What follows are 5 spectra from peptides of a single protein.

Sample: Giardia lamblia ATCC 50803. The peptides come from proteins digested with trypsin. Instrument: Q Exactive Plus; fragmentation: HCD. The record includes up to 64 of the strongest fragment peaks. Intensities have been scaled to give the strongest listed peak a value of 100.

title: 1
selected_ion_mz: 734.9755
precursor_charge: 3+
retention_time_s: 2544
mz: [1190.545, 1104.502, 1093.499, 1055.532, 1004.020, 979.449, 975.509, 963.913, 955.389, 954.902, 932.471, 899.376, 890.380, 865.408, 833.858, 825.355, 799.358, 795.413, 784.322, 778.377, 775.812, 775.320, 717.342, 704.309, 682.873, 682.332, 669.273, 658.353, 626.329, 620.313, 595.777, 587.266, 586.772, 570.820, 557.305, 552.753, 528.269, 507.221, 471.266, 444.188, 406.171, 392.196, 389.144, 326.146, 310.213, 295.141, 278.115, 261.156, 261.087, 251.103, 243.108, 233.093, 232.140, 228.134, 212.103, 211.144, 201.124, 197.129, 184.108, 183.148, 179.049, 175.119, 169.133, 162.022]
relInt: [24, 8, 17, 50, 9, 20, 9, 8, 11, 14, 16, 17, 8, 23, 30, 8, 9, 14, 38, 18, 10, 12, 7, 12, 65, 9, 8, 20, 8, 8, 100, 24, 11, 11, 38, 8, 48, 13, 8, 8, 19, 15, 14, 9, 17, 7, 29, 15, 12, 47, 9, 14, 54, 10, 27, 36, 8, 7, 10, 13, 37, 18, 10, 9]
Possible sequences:
- YNQMVC[Carbamidomethyl]EC[Carbamidomethyl]ADHHTPLDGR | 99%
Annotated peaks: 232.140 y2; 557.305 y5; 784.322 y13^2+; 833.858 y14^2+; 278.115 b2; 658.353 y6; 406.171 b3; 175.119 y1; 899.376 y15^2+; 932.471 y8; 389.144 b3-NH3; 954.902 y16-NH3^2+; 795.413 y7; 775.320 y13-H2O^2+; 261.087 b2-NH3; 704.309 y12^2+; 775.812 y13-NH3^2+; 890.380 y15-H2O^2+

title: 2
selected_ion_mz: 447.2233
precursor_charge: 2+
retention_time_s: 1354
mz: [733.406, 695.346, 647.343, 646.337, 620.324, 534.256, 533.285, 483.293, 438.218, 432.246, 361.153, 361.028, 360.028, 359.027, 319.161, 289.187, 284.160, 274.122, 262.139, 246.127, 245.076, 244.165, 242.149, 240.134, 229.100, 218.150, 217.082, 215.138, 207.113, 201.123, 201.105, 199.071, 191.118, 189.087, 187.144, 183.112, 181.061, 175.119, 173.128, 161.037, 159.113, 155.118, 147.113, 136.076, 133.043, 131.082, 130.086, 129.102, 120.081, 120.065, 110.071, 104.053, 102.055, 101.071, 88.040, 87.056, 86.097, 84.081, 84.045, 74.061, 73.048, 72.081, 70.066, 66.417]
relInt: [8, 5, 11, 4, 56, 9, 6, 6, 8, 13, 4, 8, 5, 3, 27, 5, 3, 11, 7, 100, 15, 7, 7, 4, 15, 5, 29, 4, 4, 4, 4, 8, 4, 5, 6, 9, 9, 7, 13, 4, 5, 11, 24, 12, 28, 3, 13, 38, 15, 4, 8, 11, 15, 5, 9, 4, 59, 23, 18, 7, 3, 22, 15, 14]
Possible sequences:
- C[Carbamidomethyl]LSTIGDK | 99%
Annotated peaks: 246.127 a2; 86.097 imm L/I; 620.324 y6; 129.102 y1-H2O; 133.043 a1; 319.161 y3; 147.113 y1; 84.081 imm K-NH3; 432.246 y4; 173.128 LS-CO internal; 130.086 y1-NH3; 274.122 b2; 88.040 imm D; 183.112 LS-H2O internal; 438.218 p-H2O^2+; 733.406 y7; 74.061 imm T; 262.139 y2; 533.285 y5; 187.144 TI-CO internal; 189.087 ST internal; 361.153 b3; 215.138 TI internal; 201.123 LS internal

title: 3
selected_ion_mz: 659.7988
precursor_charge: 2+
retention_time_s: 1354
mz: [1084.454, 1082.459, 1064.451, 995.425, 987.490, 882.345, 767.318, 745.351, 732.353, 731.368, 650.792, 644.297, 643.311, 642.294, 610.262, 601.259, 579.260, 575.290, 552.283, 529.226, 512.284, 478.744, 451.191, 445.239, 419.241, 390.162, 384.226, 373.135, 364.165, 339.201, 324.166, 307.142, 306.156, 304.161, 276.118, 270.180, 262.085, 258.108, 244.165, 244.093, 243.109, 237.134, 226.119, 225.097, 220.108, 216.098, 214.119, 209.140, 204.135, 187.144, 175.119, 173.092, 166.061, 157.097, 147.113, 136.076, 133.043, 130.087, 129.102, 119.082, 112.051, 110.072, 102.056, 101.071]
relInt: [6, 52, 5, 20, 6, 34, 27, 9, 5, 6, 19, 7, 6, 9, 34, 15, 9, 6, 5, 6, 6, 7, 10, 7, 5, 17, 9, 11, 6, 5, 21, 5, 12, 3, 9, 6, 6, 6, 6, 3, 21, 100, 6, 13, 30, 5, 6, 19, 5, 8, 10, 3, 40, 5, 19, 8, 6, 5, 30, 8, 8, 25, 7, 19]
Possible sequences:
- VHSLN[Deamidated]GMGASGC[Carbamidomethyl]K | 99%
Annotated peaks: 237.134 b2; 1082.459 y11; 610.262 y12^2+; 882.345 y9; 129.102 y1-H2O; 767.318 y8; 110.072 imm H; 324.166 b3; 995.425 y10; 650.792 p-H2O^2+; 209.140 a2; 147.113 y1; 601.259 y12-H2O^2+; 225.097 HS internal; 306.156 b3-H2O; 451.191 y4; 579.260 y6; 364.165 y3; 133.043 imm C(cam); 130.087 y1-NH3; 1064.451 y11-H2O; 216.098 GAS internal; 419.241 b4-H2O; 307.142 y2; 552.283 b5

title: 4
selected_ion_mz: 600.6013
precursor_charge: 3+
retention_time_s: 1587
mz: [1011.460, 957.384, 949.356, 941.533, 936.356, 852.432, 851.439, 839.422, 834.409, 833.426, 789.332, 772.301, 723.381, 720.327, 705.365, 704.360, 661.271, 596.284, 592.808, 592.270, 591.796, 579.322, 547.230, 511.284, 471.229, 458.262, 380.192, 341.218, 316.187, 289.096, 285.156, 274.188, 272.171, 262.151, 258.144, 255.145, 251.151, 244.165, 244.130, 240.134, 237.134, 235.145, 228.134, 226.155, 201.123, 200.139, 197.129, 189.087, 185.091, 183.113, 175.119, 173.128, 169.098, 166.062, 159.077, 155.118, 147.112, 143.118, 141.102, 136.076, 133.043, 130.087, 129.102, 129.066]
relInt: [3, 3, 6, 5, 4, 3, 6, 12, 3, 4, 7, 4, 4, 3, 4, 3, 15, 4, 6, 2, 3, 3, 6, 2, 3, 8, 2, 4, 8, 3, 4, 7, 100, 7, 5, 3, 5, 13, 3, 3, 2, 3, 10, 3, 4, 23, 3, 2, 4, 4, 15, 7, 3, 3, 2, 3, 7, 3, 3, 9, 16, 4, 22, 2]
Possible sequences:
- NLIHTGSQC[Carbamidomethyl]QNC[Carbamidomethyl]DPR | 99%
Annotated peaks: 272.171 y2; 200.139 a2; 133.043 imm C(cam); 661.271 y5; 175.119 y1; 228.134 b2; 789.332 y6; 547.230 y4; 949.356 y7; 851.439 b8; 251.151 IH internal; 723.381 b7; 833.426 b8-H2O; 705.365 b7-H2O; 772.301 y6-NH3; 341.218 b3; 579.322 b5; 255.145 y2-NH3; 289.096 QC[Carbamidomethyl] internal; 834.409 b8-NH3; 1011.460 b9; 159.077 TG internal

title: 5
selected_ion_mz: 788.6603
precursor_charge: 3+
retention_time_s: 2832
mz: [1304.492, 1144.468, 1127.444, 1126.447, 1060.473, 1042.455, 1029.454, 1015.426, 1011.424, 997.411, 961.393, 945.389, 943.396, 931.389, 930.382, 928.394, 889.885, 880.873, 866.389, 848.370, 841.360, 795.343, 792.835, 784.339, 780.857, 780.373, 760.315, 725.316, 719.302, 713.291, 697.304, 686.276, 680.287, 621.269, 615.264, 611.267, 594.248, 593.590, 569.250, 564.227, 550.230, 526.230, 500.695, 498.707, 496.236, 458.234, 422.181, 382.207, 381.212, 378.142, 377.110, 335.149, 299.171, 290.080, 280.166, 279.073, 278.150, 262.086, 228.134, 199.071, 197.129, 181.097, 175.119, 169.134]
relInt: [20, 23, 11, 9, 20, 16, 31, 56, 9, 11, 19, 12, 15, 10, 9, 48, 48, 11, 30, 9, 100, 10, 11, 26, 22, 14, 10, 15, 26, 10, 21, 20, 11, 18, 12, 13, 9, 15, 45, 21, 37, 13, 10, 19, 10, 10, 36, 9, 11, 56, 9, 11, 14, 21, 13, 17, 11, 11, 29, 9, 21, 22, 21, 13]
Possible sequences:
- AGVATEC[Carbamidomethyl]GTGGVC[Carbamidomethyl]ESSGSQFSC[Carbamidomethyl]R | 99%
Annotated peaks: 841.360 y7; 1015.426 y9; 928.394 y8; 569.250 y4; 422.181 y3; 228.134 b3; 784.339 y6; 1144.468 y10; 290.080 EC[Carbamidomethyl] internal; 564.227 y10-NH3^2+; 697.304 y5; 175.119 y1; 1060.473 b12; 1304.492 y11; 1042.455 b12-H2O; 943.396 b11-H2O; 299.171 b4; 997.411 y9-H2O; 680.287 y5-NH3; 262.086 EC[Carbamidomethyl]-CO internal; 1127.444 y10-NH3; 335.149 y2; 377.110 C[Carbamidomethyl]ES internal; 1126.447 y10-H2O; 382.207 b5-H2O

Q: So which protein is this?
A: High cysteine membrane protein Group 1 (GL50803_0015317, A8BRY1, Giardia intestinalis).